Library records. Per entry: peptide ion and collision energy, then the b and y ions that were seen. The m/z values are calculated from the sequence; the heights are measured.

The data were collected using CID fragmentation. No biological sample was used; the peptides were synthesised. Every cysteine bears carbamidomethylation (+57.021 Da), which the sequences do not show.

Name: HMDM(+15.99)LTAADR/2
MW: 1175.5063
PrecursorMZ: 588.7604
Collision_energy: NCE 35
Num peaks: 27
175.119 69 y1
267.138 1 y5++
269.107 544 b2
290.146 21 y2
322.630 25 b5++
323.680 5 y6++
361.183 56 y3
373.154 1 b6++
384.134 126 b3
397.197 14 y7++
408.673 1 b7++
432.220 121 y4
444.191 5 b8++
454.711 6 y8++
501.705 4 b9++
520.231 96 y9++
531.169 45 b4
533.268 235 y5
644.253 86 b5
646.352 163 y6
745.301 48 b6
793.387 249 y7
816.338 41 b7
887.375 49 b8
908.414 999 y8
1002.402 239 b9
1039.455 395 y9

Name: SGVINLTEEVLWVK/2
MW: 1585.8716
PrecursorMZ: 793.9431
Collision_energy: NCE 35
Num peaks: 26
244.129 62 b3
246.181 87 y2
357.213 83 b4
432.261 624 y3
471.256 90 b5
545.345 436 y4
558.819 6 y9++
584.340 256 b6
615.840 7 y10++
644.413 143 y5
672.382 285 y11++
685.388 80 b7
721.916 25 y12++
773.456 196 y6
814.430 43 b8
902.498 288 y7
943.473 86 b9
1003.546 999 y8
1042.542 330 b10
1116.630 320 y9
1155.626 564 b11
1230.673 712 y10
1341.705 276 b12
1343.757 165 y11
1440.773 249 b13
1442.825 10 y12

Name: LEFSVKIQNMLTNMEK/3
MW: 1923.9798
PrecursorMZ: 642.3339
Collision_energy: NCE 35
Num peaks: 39
204.102 2 y3++
243.134 84 b2
261.123 6 y4++
276.155 5 y2
368.189 3 y6++
390.202 22 b3
407.196 5 y3
409.245 6 b7++
473.274 8 b8++
477.234 20 b4
490.731 13 y8++
521.239 31 y4
530.295 30 b9++
554.760 23 y9++
576.303 20 b5
595.816 51 b10++
611.302 47 y10++
622.286 80 y5
652.358 10 b11++
675.349 48 y11++
702.881 14 b12++
704.398 13 b6
724.884 49 y12++
735.371 61 y6
759.903 21 b13++
768.400 155 y13++
817.482 23 b7
825.423 17 b14++
841.934 999 y14++
866.411 13 y7
889.944 13 b15++
906.455 68 y15++
945.540 6 b8
980.454 20 y8
1059.583 10 b9
1108.513 5 y9
1190.624 2 b10
1221.597 3 y10
1649.839 1 b14

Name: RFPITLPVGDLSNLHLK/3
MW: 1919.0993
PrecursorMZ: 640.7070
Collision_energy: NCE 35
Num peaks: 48
199.132 1 y3++
201.118 6 b3++
260.197 38 y2
304.177 15 b2
308.184 10 b5++
356.211 98 y6++
364.726 51 b6++
397.256 64 y3
401.230 4 b3
413.253 198 b7++
462.787 31 b8++
470.267 26 y8++
491.298 22 b9++
498.777 144 y9++
510.340 49 y4
514.314 52 b4
548.811 50 b10++
596.838 664 y11++
605.353 81 b11++
615.361 208 b5
624.383 136 y5
648.869 7 b12++
653.380 41 y12++
703.904 7 y13++
705.891 21 b13++
711.415 361 y6
728.445 999 b6
760.446 2 y14++
762.433 68 b14++
808.972 16 y15++
824.499 92 y7
825.498 52 b7
830.962 185 b15++
882.506 19 y16++
887.504 227 b16++
924.567 74 b8
939.526 101 y8
981.588 22 b9
996.547 389 y9
1095.616 76 y10
1096.615 166 b10
1192.668 153 y11
1209.699 9 b11
1296.731 1 b12
1305.753 3 y12
1410.774 2 b13
1519.884 1 y14
1523.858 4 b14

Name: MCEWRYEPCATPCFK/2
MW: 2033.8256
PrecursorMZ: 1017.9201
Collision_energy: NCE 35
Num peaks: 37
292.078 3 b2
294.181 20 y2
421.121 22 b3
442.194 15 y7++
454.212 71 y3
490.720 6 y8++
528.207 3 b7++
551.265 857 y4
555.241 1 y9++
607.200 20 b4
652.312 147 y5
656.749 11 b9++
714.824 11 y11++
723.349 69 y6
742.791 44 b11++
763.301 116 b5
791.318 12 b12++
807.863 380 y12++
871.333 36 b13++
872.385 74 y13++
883.380 34 y7
926.365 104 b6
944.867 44 b14++
980.433 870 y8
1055.407 999 b7
1109.475 47 y9
1152.460 44 b8
1272.539 100 y10
1312.491 91 b9
1383.528 271 b10
1428.640 32 y11
1484.576 856 b11
1581.628 6 b12
1614.719 24 y12
1741.659 51 b13
1743.762 31 y13
1888.727 35 b14